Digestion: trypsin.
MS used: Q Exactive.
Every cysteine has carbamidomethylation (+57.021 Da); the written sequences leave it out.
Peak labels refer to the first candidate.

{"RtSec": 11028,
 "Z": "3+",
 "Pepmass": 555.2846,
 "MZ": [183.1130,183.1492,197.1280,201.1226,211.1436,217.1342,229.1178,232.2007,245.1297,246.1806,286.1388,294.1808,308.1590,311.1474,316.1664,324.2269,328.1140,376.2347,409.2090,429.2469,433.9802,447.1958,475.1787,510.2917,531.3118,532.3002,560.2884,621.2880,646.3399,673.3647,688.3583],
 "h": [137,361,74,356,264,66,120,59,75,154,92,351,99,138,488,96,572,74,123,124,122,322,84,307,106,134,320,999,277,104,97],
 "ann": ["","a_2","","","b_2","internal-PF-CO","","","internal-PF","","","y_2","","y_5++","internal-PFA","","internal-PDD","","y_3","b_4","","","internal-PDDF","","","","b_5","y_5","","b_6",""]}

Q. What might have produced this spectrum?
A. IPFAMIGAELPDDFK (confidence 99%)

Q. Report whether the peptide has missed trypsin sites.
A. There are none.

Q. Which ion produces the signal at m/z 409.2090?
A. The ion y_3 accounts for m/z 409.2090: the last 3 residues (DFK), charge 1+.